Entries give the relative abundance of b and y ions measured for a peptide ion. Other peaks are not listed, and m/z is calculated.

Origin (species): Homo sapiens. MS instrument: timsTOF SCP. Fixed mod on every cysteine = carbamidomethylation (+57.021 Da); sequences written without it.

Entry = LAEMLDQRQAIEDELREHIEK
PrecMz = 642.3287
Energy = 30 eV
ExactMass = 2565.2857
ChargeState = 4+
mass  relative abundance  ion
924.526  564  y7+
883.463  1000  y14++
821.891  365  b14++
757.369  186  b13++
584.801  250  y9++
406.225  660  y6++
314.171  699  b3+

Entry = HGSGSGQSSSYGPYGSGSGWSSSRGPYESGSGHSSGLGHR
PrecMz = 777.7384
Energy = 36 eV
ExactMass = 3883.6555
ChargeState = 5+
mass  relative abundance  ion
1092.434  409  b12+
1035.413  415  b11+
907.449  459  y9+
872.349  258  b10+
792.861  384  y16++
785.317  434  b9+
764.350  541  y15++
713.369  736  y7+
698.285  490  b8+
611.253  610  b7+
569.771  1000  y12++
526.255  887  y11++
518.210  673  b11++
497.744  434  y10++
483.195  541  b6+
482.283  509  y4+
339.141  403  b4+

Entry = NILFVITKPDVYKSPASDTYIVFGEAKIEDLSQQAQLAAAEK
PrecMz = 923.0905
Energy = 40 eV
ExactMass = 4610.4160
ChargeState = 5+
mass  relative abundance  ion
1233.170  341  b22++
1183.636  394  b21++
1127.094  515  b20++
1057.564  43  y10+
1000.518  481  y19++
929.582  327  b8+
929.505  365  y9+
801.446  1000  y8+
730.409  327  y7+
700.439  250  b6+
602.351  308  y6+
587.355  312  b5+
489.267  284  y5+
488.287  409  b4+
418.230  317  y4+
347.193  481  y3+
341.218  260  b3+